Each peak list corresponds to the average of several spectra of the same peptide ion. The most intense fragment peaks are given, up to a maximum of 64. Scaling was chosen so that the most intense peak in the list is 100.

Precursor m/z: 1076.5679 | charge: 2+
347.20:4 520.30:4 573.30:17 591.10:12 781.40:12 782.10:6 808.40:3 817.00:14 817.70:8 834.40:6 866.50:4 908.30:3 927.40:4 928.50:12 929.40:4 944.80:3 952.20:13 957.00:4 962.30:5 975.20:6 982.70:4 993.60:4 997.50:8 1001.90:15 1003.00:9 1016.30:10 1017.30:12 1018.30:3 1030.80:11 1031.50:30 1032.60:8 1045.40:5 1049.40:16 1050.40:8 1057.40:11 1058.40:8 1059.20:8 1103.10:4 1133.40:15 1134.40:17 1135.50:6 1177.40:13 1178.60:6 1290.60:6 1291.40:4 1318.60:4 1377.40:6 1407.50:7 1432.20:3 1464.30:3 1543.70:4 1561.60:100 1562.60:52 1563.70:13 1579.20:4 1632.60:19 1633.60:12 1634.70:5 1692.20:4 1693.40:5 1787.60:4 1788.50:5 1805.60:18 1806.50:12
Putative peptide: TFGDVAPSSLQSQNFLISIK (0.99)
Modified residues: none; Molecular formula: C97H154N24O31; Calculated mass: 2151.1212 Da; Explained intensity: 57%; From protein: Succinate-semialdehyde dehydrogenase [NADP(+)] 2 (ssd2, Q9UTM8); Protein positions: 133-152; Species: Schizosaccharomyces pombe; Residues the ladder does not order: T1-F2, G3-D4, P7-S8, N14-F15, S18-K20
Annotated peaks: y3 +SIK at 347.20; y5 +LI at 573.30; y7 +NF at 834.40; y8 +Q at 962.30; y9 +S at 1049.40; y10 +Q at 1177.40; y11 +L at 1290.60; y12 +S at 1377.40; y14 +PS at 1561.60; y14 2+ at 781.40; y15 +A at 1632.60; y15 2+ at 817.00; y16 2+ +V at 866.50; y18 2+ +GD at 952.20; b6 at 591.10; b10 at 975.20; b13 +QSQ at 1318.60; b17 at 1805.60; y14-H2O at 1543.70; b17-H2O at 1787.60; y9 13C at 1050.40; y10 13C at 1178.60; y11 13C at 1291.40; y14 13C at 1562.60; y15 13C at 1633.60; b17 13C at 1806.50

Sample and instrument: Sample species: Schizosaccharomyces pombe. Which fragmentation method? CID. Fragment m/z values are accurate only to about 0.5.